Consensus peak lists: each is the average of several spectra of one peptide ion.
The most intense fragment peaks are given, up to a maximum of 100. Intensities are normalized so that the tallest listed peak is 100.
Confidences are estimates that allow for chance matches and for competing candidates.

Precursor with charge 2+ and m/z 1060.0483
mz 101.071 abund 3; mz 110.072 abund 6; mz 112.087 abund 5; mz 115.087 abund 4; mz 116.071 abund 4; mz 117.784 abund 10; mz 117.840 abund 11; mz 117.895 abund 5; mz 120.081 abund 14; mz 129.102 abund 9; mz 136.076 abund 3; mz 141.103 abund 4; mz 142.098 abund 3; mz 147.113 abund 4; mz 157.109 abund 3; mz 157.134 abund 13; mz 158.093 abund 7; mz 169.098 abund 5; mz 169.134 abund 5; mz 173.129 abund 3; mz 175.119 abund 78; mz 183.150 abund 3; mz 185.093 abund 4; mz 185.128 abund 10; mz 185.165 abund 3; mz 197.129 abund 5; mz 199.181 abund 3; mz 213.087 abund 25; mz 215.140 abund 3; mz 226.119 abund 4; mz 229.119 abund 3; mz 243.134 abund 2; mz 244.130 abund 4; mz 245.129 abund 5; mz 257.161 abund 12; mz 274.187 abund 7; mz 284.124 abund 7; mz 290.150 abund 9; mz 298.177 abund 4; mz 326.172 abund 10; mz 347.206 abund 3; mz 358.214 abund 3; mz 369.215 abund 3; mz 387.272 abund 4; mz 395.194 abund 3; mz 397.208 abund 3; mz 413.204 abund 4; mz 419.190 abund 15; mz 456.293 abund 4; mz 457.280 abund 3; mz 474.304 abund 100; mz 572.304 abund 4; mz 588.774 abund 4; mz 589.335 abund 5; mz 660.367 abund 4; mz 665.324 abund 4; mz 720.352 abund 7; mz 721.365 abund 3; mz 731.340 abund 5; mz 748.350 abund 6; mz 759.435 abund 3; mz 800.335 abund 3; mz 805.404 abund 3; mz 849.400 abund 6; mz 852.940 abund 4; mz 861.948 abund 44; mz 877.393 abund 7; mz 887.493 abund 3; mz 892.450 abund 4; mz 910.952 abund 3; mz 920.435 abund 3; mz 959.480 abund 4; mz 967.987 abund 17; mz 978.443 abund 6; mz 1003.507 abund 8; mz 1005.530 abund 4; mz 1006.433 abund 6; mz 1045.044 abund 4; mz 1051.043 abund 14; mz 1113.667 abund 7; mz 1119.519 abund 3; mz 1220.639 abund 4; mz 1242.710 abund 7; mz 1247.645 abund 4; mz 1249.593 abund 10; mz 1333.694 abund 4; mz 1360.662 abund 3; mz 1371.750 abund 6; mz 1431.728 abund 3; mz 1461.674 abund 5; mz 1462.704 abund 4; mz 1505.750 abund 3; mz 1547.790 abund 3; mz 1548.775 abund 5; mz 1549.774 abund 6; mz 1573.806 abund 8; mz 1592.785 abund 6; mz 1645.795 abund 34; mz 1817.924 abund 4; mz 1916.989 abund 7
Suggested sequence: IAPDLSEEELIQVADSLVR plus a sodium ion in place of a proton (+21.982 Da), site not determined
Confidence: confident, 99%
Protein match: Dihydroorotate dehydrogenase (quinone) (pyrD, P0A7E1) | Position in protein: 218-236
Fragment annotation:
y4: 474.304
y1: 175.119
b15: 1645.795
y17(2+): 967.987
b4: 419.190
precursor-H2O(2+): 1051.043
a2: 157.134
y2-NH3: 257.161
b2: 185.128
y18(2+): 1003.507
y10: 1113.667
y11: 1242.710
y1-NH3: 158.093
y2: 274.187
a7: 720.352
b8: 877.393
b7: 748.350
a9: 978.443
a8: 849.400
b9: 1006.433
y12: 1371.750
internal-AP: 169.098
imm. R-NH3: 112.087
y5: 589.335
y3: 387.272
y4-H2O: 456.293
y5-NH3: 572.304
internal-AP-CO: 141.103
y17-NH3(2+): 959.480
y6: 660.367
y16-NH3(2+): 910.952
b10: 1119.519
y7: 759.435
y8: 887.493
b12: 1360.662
y4-NH3: 457.280
imm. Q: 101.071
a7 isotope: 721.365
internal-EL-CO: 215.140
y1-H2O: 157.109
internal-EL: 243.134

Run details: The analysed material came from Escherichia coli. Fragmentation was done with HCD.